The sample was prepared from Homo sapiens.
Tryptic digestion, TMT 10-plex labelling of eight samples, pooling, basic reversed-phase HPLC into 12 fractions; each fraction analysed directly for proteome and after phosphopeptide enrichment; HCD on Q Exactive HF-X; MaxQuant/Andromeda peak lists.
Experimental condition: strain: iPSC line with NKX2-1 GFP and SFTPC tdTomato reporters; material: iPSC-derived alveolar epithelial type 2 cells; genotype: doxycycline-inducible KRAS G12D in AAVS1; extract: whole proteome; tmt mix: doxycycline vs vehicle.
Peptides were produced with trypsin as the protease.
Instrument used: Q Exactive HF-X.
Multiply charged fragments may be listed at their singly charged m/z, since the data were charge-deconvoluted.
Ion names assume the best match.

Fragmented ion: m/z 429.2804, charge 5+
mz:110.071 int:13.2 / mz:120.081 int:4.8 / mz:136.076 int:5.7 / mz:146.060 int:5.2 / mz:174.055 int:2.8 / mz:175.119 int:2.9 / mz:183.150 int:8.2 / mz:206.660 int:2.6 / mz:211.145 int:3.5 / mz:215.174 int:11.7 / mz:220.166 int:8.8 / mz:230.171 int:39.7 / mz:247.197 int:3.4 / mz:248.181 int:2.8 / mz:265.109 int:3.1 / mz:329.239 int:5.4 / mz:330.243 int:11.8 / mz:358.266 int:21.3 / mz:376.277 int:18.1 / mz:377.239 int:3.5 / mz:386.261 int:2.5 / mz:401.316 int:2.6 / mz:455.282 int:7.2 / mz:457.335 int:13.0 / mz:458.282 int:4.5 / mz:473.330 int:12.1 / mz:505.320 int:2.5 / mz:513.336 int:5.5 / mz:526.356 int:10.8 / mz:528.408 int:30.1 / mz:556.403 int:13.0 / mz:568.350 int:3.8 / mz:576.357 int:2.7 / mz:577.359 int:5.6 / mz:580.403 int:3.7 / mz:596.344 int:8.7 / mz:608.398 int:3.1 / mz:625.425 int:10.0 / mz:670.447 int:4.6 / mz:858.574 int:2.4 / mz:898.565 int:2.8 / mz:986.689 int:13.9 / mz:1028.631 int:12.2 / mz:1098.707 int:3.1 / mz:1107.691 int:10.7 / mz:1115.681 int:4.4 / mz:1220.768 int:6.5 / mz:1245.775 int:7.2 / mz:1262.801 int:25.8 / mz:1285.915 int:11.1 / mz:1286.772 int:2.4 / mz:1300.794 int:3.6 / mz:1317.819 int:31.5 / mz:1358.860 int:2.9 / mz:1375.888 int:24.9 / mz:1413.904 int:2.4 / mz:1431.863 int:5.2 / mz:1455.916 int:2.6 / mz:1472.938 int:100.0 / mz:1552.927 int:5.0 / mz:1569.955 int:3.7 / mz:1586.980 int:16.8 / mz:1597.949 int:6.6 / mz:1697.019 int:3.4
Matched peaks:
* 120.081 = imm F
* 183.150 = internal PL-CO
* 211.145 = internal PL
* 220.166 = b(2)-H2O^2+
* 230.171 = whole tag
* 358.266 = b(1)
* 376.277 = y(1)
* 457.335 = b(2)
* 473.330 = y(2)
* 505.320 = b(9)^3+
* 528.408 = a(3)
* 556.403 = b(3)
* 670.447 = b(4)
* 986.689 = y(4)
* 1098.707 = y(5)-NH3
* 1245.775 = y(6)-NH3
* 1262.801 = y(6)
* 1358.860 = y(7)-NH3
* 1375.888 = y(7)
* 1455.916 = y(8)-NH3
* 1472.938 = y(8)
* 1569.955 = y(9)-NH3
* 1586.980 = y(9)
Peptide call: (+229.16)-KVVNPLFEK(+229.16)RPK(+229.16) - 0.95
Chemical formula: C92[13C]12H175N22[15N]3O22
Theoretical neutral mass: 2141.3657 Da
Precursor mass error: -0.0 ppm
Matched intensity: 60%
Cleavages seen: 10 of 11
Source protein: Large ribosomal subunit protein eL8 (RPL7A, P62424)
Species: Homo sapiens